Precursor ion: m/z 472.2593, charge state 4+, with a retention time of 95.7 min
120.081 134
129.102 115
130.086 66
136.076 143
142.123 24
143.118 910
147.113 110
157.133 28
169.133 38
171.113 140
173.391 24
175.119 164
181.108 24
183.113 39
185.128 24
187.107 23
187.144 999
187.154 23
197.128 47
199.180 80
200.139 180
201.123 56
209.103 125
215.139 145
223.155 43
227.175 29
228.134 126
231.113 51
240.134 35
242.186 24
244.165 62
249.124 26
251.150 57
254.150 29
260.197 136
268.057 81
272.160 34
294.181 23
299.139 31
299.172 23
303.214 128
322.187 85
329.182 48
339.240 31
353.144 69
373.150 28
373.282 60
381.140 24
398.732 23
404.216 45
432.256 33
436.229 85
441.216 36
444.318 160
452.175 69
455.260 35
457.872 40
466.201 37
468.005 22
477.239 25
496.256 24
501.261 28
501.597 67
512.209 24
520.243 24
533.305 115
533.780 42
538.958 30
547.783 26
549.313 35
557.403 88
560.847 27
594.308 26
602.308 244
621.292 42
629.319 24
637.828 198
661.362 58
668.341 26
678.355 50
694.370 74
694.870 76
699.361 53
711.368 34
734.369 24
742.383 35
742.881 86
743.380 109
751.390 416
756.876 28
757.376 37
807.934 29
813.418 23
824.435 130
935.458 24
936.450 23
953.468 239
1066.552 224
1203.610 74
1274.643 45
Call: GITINIAHIEYQTEKR, 0.99
Calculated mass: 1885.0058 Da | Share of listed intensity explained: 69% | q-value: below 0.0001
Identified fragments: Y immonium at 136.076; a2 at 143.118; internal IA-28 at 157.133; b2 at 171.113; y1 at 175.119; internal AH-28 at 181.108; internal IA at 185.128; internal IT-28 at 187.144; internal IT-18 at 197.128; internal IN-28 at 200.139; internal AH at 209.103; internal IT at 215.139; internal HI-28 at 223.155; internal IN at 228.134; a3 at 244.165; internal HI at 251.150; b3-18 at 254.150; b3 at 272.160; internal NIA at 299.172; y2 at 303.214; internal IAH at 322.187; internal TIN at 329.182; y3 at 432.256; internal NIAH at 436.229; p-17^4+ at 468.005; y7^2+ at 477.239; y12^3+ at 501.261; y4 at 533.305; y8^2+ at 533.780; y13^3+ at 538.958; y9^2+ at 602.308; y10-17^2+ at 629.319; y10^2+ at 637.828; y5 at 661.362; y11^2+ at 694.370; y11^2+ M+1 at 694.870; y12-18^2+ at 742.383; y12-17^2+ at 742.881; y12-17^2+ M+1 at 743.380; y12^2+ at 751.390; y13^2+ at 807.934; y7-18 at 935.458; y7-17 at 936.450; y7 at 953.468; y8 at 1066.552; y9 at 1203.610; y10 at 1274.643

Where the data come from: The sample: organism: human gut microbiota; material: fecal microbes (stool). Digest: trypsin. Mass spectrometer Orbitrap Fusion, fragmentation HCD.